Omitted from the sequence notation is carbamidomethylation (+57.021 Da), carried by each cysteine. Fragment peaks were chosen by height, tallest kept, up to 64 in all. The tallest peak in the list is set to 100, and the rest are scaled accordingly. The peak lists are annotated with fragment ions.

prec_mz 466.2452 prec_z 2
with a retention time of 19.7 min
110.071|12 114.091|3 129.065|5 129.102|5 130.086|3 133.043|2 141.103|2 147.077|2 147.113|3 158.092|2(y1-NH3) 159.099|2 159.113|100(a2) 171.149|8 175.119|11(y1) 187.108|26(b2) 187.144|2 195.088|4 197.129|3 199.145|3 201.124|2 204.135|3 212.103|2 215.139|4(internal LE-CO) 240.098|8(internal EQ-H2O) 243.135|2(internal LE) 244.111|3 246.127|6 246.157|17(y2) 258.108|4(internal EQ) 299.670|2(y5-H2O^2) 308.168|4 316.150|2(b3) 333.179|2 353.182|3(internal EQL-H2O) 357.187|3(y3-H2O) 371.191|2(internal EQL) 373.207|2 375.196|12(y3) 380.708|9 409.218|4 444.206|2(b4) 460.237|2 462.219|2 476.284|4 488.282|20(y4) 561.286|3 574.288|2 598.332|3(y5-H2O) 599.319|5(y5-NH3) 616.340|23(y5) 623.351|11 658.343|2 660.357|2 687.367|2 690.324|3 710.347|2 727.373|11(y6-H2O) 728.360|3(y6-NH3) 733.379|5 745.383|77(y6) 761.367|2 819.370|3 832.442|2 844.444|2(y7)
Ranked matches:
- SVEQLEAR [99%]
Modifications: none
Matched intensity: 71%
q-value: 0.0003
Specificity: one end was not made by the enzyme
Order not shown by the fragments: none

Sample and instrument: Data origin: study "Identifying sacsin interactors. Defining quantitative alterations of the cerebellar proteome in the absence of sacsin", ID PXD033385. The study covers Homo sapiens and Mus musculus. Sample details: strain: C57BL/6; material: cerebellum; genotype: Sacs knockout; extract: whole tissue lysate (8 M urea); method: Orbitrap Exploris 480. The digest was prepared with trypsin. Acquired with HCD fragmentation.